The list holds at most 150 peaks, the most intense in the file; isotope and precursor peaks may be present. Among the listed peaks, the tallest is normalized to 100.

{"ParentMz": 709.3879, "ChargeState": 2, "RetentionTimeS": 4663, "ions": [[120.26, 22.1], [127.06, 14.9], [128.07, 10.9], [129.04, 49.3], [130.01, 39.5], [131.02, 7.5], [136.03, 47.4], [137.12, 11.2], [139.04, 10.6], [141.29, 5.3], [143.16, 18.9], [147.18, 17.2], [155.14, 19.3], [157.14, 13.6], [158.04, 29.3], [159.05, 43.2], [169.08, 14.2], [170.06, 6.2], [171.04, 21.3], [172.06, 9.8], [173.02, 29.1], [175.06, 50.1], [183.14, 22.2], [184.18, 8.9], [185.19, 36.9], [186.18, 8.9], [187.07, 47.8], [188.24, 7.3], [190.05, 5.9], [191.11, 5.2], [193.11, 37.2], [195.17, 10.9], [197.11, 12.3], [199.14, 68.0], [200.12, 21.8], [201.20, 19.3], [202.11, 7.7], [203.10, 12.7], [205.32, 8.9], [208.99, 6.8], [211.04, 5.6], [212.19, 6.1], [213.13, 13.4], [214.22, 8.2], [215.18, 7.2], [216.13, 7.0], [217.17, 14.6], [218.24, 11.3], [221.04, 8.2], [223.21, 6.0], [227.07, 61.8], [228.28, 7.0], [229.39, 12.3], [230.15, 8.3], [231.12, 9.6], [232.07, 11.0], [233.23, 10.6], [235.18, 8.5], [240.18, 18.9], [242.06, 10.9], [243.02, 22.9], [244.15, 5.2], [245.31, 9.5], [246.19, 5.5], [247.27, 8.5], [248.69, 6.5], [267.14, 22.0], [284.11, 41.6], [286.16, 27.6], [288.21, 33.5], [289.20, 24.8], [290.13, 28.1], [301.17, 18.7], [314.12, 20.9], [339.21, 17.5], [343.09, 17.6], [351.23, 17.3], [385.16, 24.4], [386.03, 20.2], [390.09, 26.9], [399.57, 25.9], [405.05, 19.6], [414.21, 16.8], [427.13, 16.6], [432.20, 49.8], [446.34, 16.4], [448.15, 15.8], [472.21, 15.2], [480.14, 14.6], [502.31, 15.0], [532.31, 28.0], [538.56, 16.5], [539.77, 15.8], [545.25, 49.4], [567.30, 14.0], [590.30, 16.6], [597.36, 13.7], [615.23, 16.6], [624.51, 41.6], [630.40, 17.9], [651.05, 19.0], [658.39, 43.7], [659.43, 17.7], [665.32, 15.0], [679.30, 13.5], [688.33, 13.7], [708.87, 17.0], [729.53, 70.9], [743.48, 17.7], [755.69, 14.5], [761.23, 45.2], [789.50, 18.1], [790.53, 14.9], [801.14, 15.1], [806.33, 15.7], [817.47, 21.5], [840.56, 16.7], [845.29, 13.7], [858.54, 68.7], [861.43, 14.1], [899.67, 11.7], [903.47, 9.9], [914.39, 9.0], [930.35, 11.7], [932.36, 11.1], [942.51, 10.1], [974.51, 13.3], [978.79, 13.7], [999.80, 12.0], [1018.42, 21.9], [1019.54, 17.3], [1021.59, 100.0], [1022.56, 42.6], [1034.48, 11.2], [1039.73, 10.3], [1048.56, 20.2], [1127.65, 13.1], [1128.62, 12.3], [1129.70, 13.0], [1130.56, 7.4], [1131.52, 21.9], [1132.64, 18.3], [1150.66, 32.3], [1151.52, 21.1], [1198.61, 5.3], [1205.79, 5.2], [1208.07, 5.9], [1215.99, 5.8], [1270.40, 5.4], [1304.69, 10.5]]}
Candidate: LGPEYEALIGTVR
Est. probability: 99%
Modified residues: none; Calculated monoisotopic mass: 1416.7613 Da; Matched intensity: 26%; Residues whose order the peaks leave open: G10-V12
Marked peaks: 136.03 is Imm-Y, 143.16 is a2, 157.14 is y1-H2O, 171.04 is b2, 175.06 is y1, 240.18 is a3, 432.20 is y4, 532.31 is a5, 545.25 is y5, 624.51 is y11²⁺, 658.39 is y6, 659.43 is y6 isotope, 729.53 is y7, 858.54 is y8, 1021.59 is y9, 1022.56 is y9 isotope, 1150.66 is y10, 1151.52 is y10 isotope, 1304.69 is y12

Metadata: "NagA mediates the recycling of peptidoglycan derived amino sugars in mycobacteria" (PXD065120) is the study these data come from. The sample was sourced from Mycolicibacterium smegmatis. Sample details: material: whole cells; medium: Middlebrook 7H9; time: mid-exponential phase (OD600 0.8); genotype: nagA deletion mutant. Proteins were digested with trypsin. The instrument used was Orbitrap Fusion. Fragments were measured at unit resolution, so match them within 0.5 m/z.